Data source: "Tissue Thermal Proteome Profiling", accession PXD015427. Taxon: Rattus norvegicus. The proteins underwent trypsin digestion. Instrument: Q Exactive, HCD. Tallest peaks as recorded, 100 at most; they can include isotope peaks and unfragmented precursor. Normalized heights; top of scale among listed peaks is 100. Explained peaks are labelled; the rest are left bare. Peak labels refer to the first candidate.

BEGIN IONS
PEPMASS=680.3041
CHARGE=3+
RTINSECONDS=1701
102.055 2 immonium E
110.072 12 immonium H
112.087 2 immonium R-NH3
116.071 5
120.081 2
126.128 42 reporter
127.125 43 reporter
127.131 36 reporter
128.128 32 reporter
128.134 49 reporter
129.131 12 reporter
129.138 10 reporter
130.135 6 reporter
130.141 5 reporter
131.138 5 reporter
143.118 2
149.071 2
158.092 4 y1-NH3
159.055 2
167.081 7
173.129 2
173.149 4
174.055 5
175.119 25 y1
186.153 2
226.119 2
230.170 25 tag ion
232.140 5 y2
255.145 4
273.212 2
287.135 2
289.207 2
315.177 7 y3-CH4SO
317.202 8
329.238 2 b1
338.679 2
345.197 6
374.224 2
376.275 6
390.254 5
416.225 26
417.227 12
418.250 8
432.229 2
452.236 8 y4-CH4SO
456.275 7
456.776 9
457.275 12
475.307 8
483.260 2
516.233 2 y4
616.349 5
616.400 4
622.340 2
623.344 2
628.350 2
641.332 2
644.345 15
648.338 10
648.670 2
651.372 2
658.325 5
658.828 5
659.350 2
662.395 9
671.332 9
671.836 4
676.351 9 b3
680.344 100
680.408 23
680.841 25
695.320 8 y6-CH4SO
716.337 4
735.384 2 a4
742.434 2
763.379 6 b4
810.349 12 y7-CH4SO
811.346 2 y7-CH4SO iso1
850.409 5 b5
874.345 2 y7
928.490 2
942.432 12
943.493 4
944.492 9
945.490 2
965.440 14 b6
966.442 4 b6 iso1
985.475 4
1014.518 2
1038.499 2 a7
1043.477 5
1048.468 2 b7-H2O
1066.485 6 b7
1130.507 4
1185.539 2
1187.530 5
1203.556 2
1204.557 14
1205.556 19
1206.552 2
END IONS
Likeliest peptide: [TMT6plex]-VEW[Dioxidation]SSDTVDNEHM[Oxidation]GR
Estimated confidence: 0.80
Alternative assignments: [TMT6plex]-VEW[Dioxidation]SSDTVDNEH[Oxidation]MGR, probability 0.10
The site of the modification is ambiguous.
Taxon: Rattus norvegicus